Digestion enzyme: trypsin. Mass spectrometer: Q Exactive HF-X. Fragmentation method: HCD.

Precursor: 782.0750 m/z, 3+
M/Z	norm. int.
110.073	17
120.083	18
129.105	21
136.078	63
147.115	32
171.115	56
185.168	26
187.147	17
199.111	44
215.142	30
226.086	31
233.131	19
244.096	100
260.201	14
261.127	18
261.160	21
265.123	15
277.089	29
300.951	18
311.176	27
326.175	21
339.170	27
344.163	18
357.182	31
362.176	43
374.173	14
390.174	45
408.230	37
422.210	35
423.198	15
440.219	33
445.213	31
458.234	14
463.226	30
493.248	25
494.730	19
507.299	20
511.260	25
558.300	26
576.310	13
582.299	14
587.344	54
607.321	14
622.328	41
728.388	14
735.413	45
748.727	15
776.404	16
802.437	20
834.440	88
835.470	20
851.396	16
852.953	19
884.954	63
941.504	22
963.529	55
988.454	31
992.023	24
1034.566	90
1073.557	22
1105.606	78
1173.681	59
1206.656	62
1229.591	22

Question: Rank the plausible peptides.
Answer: TPYTITPDILGALHEDEAM(+15.99)LK 99%

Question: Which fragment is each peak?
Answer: 110.073 immonium H, 129.105 y1-H2O, 136.078 immonium Y, 147.115 y1, 171.115 a2, 199.111 b2, 260.201 y2, 326.175 int PDI, 344.163 b3-H2O, 362.176 b3, 445.213 b4-H2O, 463.226 b4, 494.730 y8^2, 558.300 b5-H2O, 576.310 b5, 607.321 y5, 728.388 y13^2, 776.404 prec-NH3^3, 851.396 y7, 852.953 y16-CH4SO^2, 884.954 y16^2, 941.504 y17^2, 988.454 y8, 992.023 y18^2, 1073.557 y19^2, 1229.591 y11
Further peaks fit a co-eluting peptide: ENLTAAEVIDVFNK, 2+, precursor 781.92. Ions: 244.096 b2, 261.160 y2, 357.182 b3, 408.230 y3, 458.234 b4, 507.299 y4, 622.328 y5, 735.413 y6, 963.529 y8, 1034.566 y9, 1105.606 y10, 1206.656 y11